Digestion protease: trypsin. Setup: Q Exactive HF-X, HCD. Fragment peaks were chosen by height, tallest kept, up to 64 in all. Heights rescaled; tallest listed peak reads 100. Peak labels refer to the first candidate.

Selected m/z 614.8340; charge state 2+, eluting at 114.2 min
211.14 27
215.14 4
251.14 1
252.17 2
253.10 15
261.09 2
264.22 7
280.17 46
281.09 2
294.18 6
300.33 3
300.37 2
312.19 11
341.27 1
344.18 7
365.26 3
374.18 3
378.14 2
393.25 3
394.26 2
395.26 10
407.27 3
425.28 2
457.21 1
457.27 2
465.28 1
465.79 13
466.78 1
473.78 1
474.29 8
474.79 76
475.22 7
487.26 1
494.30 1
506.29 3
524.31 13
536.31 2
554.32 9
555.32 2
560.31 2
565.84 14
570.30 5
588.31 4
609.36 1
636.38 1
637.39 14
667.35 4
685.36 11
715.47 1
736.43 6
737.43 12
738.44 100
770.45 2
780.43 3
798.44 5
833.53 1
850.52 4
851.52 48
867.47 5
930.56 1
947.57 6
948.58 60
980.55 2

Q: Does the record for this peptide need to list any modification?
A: Reportable modification: yes; phosphorylation on S1 and a SILAC label on K10.

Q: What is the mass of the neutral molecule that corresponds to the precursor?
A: 1227.653 Da, from (m/z − 1.00728) × 2.

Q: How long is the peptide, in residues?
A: It contains 10 residues.

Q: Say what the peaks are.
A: 264.22 -> y2+; 395.26 -> y3+; 524.31 -> y4+; 637.39 -> y5+; 738.44 -> y6+; 851.52 -> y7+; 948.58 -> y8+; 474.79 -> y8++; 281.09 -> b2+; 378.14 -> b3+; 506.29 -> y4-H2O+; 930.56 -> y8-H2O+; 465.79 -> y8-H2O++; 280.17 -> b3-H3PO4+; 393.25 -> b4-H3PO4+; 494.30 -> b5-H3PO4+; 736.43 -> b7-H3PO4+; 867.47 -> b8-H3PO4+; 980.55 -> b9-H3PO4+; 253.10 -> a2+; 565.84 -> prec-H3PO4++; 211.14 -> internal LP; 215.14 -> internal IT; 261.09 -> internal EM; 294.18 -> internal PIT-H2O; 312.19 -> internal PIT; 344.18 -> internal TIE; 374.18 -> internal IEM; 425.28 -> internal LPIT; 457.27 -> internal ITIE; 475.22 -> internal TIEM; 487.26 -> internal IEML; 685.36 -> internal PITIEM

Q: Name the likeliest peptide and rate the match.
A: S[Phospho]LPITIEMLK[Label:2H(4)]
Match probability: 99%

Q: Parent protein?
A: Phosphatase and actin regulator 4 (PHACTR4, Q8IZ21), residues 464 to 473.

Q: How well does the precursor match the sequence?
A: By calculation the m/z is 614.8317, which means an error of +3.8 ppm.

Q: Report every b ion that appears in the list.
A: b2 and b3.

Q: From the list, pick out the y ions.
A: y2, y3, y4, y5, y6, y7 and y8.